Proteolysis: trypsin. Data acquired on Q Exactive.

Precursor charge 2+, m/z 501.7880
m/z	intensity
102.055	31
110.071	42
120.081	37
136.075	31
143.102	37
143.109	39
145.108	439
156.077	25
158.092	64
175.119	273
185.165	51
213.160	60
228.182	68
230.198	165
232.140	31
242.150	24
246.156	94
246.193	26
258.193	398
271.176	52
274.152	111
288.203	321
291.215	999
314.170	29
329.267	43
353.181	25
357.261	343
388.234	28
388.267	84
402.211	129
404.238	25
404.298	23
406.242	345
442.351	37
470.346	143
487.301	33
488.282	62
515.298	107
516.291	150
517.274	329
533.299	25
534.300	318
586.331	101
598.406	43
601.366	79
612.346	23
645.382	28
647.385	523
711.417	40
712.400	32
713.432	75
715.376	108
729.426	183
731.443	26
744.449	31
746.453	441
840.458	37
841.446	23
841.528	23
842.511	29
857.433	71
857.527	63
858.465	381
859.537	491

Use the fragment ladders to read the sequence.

The precursor's neutral mass is 1001.561 Da, given m/z 501.7880 and charge 2+.

The y ions, taken from the C-terminus, build up from water plus a proton (19.018):
y1 175.119: +156.101 = R
y2 288.203: +113.084 = L/I
y4 488.282: +200.079 = possibly A + E (order not shown)
y5 601.366: +113.084 = L/I
y6 729.426: +128.060 = Q
MH+ exceeds the last y ion by 273.14, corresponding to E with the terminal +144.10

With a proton (1.007) as the starting point, the b ladder from the N-terminus reads:
b1 274.152: +273.145 = E with the terminal +144.10
b2 402.211: +128.059 = Q
b3 515.298: +113.087 = L/I
b4 586.331: +71.033 = A
b5 715.376: +129.045 = E
Going from the last b ion to the whole peptide (MH+ minus water): 269.18 = possibly L/I + R (order not shown)

The peptide assignment is [iTRAQ4plex]-EQLAELR, for which the calculated mass is 1001.563 Da. The ladders do not distinguish L from I.

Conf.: almost certain
Peak annotations: 102.055 -> Imm-E; 145.108 -> cleaved tag; 158.092 -> y1-NH3; 175.119 -> y1; 246.156 -> a1; 271.176 -> y2-NH3; 274.152 -> b1; 288.203 -> y2; 314.170 -> int(LAE); 402.211 -> b2; 487.301 -> a3; 488.282 -> y4; 515.298 -> b3; 586.331 -> b4; 601.366 -> y5; 711.417 -> y6-H2O; 712.400 -> y6-NH3; 715.376 -> b5; 729.426 -> y6